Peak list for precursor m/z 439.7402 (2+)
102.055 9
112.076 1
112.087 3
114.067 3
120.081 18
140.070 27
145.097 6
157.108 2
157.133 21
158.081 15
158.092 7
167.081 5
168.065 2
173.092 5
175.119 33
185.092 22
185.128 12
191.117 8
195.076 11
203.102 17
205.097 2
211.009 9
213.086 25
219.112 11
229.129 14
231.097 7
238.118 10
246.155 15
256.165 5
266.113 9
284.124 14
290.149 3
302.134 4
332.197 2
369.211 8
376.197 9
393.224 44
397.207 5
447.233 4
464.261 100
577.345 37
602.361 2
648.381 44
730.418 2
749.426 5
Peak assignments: 175.12: y(1); 246.16: y(2); 393.22: y(3); 464.26: y(4); 577.35: y(5); 648.38: y(6); 749.43: y(7); 231.10: b(2); 302.13: b(3); 157.11: y(1)-H2O; 158.09: y(1)-NH3; 229.13: y(2)-NH3; 376.20: y(3)-NH3; 447.23: y(4)-NH3; 213.09: b(2)-H2O; 284.12: b(3)-H2O; 397.21: b(4)-H2O; 102.06: a(1); 203.10: a(2); 145.10: int. TA-CO; 157.13: int. AL-CO; 173.09: int. TA; 185.13: int. AL; 191.12: int. AF-CO; 219.11: int. AF; 256.17: int. ALA; 290.15: int. AFA; 332.20: int. LAF; 112.09: immonium R-NH3; 120.08: immonium F
Sequence: ETALAFAR, probability 0.99
Mods: none; Bond coverage: 7 of 7; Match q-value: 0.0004; Measured neutral mass: 877.466 Da

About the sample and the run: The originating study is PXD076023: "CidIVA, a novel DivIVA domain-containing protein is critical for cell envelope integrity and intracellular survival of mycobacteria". Experimental condition: organism: Mycobacterium smegmatis; material: cell lysate immunoprecipitate; treatment: anti-FLAG pull-down; time: 12 h growth. The protease here was trypsin. Instrument: orbitrap, HCD.